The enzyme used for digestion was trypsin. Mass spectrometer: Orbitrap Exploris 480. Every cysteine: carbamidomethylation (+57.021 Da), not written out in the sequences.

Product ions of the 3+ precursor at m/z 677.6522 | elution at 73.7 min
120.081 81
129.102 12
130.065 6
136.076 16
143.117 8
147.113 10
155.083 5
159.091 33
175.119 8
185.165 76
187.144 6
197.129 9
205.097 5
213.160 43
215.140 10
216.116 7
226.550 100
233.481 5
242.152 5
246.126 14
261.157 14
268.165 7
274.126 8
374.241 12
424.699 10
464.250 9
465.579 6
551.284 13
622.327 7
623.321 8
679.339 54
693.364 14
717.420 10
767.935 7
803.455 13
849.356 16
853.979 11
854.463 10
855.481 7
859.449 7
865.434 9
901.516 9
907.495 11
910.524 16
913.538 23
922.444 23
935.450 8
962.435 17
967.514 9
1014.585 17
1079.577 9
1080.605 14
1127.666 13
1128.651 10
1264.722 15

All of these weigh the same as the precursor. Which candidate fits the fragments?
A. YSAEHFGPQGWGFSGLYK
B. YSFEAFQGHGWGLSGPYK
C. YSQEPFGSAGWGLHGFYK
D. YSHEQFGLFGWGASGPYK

Option: D; peptide: YSHEQFGLFGWGASGPYK. The counts of b and y ions that match are 1 for A, 3 for B, 1 for C and 9 for D.

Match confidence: secure
Ion assignments: 120.081 = immonium F, 129.102 = y1-H2O, 136.076 = immonium Y, 147.113 = y1, 159.091 = immonium W, 424.699 = y8-NH3++, 464.250 = y4, 551.284 = y5, 622.327 = y6, 679.339 = y7, 849.356 = b7, 865.434 = y8, 922.444 = y9, 962.435 = b8